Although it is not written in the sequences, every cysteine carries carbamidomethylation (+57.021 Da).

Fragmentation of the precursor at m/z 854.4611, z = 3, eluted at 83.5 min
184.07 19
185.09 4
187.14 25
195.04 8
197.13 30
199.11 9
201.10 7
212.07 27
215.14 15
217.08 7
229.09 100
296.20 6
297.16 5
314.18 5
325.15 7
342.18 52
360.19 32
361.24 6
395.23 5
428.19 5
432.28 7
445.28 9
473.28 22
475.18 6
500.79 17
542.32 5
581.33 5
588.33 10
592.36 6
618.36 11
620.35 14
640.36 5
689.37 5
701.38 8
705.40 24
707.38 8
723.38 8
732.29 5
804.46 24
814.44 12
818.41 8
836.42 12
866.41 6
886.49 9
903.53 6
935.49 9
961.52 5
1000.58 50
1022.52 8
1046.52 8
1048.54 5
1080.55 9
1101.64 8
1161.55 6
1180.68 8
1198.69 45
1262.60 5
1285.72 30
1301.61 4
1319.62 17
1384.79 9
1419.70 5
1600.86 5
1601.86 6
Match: NNIPVYLFSEVSPTPVVSWATIK, 99%
Elemental formula: C121H185N27O34; Theoretical neutral mass: 2560.3577 Da; Intensity explained: 76%; Neutral mass: 2560.361 Da
Assignments: 185.09 = internal-SP | 187.14 = internal-TI-28 | 197.13 = internal-PV | 199.11 = internal-PT | 201.10 = a2 | 212.07 = b2-17 | 215.14 = internal-TI | 217.08 = internal-SE | 229.09 = b2 | 296.20 = internal-PVV | 314.18 = a3 | 325.15 = b3-17 | 342.18 = b3 | 360.19 = internal-PVY | 361.24 = y3 | 432.28 = y4 | 473.28 = internal-IPVY | 500.79 = y9^2+ | 542.32 = y10-18^2+ | 581.33 = internal-PTPVVS | 618.36 = y5 | 620.35 = internal-PVYLF | 705.40 = y6 | 707.38 = internal-PVYLFS | 804.46 = y7 | 814.44 = b7 | 903.53 = y8 | 961.52 = b8 | 1000.58 = y9 | 1048.54 = b9 | 1101.64 = y10 | 1180.68 = y11-18 | 1198.69 = y11 | 1285.72 = y12 | 1384.79 = y13 | 1600.86 = y15 | 1601.86 = y15 M+1

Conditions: The digestion used trypsin. The technique used to fragment the peptides was HCD.